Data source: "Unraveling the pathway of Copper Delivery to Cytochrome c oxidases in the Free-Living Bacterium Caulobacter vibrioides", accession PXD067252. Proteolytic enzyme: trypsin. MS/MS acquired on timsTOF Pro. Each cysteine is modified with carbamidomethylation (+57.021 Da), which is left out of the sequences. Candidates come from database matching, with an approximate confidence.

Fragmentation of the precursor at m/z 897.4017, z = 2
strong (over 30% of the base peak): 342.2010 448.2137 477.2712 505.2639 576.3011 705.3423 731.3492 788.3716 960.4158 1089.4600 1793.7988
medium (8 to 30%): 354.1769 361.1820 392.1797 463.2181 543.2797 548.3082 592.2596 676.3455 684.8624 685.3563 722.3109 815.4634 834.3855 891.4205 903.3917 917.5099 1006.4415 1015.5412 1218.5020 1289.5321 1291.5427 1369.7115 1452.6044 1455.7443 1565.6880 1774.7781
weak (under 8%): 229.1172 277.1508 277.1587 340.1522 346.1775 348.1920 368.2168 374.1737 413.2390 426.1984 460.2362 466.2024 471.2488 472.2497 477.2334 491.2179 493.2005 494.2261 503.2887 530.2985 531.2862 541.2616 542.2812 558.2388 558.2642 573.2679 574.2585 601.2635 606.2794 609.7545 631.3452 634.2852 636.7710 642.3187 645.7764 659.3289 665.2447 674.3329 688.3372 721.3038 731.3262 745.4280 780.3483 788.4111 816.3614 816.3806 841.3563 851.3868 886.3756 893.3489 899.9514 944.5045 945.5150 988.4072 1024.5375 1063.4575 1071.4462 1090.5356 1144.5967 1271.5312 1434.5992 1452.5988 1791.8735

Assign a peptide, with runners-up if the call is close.
LDLYAEEGDGPWSGER
Est. probability: 99%

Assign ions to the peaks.
229.1172 -> b2+ | 342.2010 -> b3+ | 348.1920 -> internal-LYA | 361.1820 -> y3+ | 392.1797 -> internal-DLY | 448.2137 -> y4+ | 463.2181 -> internal-DLYA | 477.2334 -> internal-LYAE | 477.2712 -> a4+ | 505.2639 -> b4+ | 548.3082 -> a5+ | 576.3011 -> b5+ | 609.7545 -> y11++ | 634.2852 -> y5+ | 705.3423 -> b6+ | 731.3492 -> y6+ | 788.3716 -> y7+ | 816.3806 -> b7-H2O+ | 834.3855 -> b7+ | 886.3756 -> y8-NH3+ | 891.4205 -> b8+ | 903.3917 -> y8+ | 960.4158 -> y9+ | 1006.4415 -> b9+ | 1063.4575 -> b10+ | 1071.4462 -> y10-H2O+ | 1089.4600 -> y10+ | 1218.5020 -> y11+ | 1271.5312 -> y12-H2O+ | 1289.5321 -> y12+ | 1434.5992 -> y13-H2O+ | 1452.6044 -> y13+ | 1565.6880 -> y14+ | 1793.7988 -> parent+

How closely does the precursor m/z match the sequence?
Error -0.9 ppm vs. calculated m/z 897.4025.

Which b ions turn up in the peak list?
b2, b3, b4, b5, b6, b7, b8, b9 and b10.

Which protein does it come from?
DNA gyrase subunit B (gyrB, B8GXQ0), residues 644 to 659.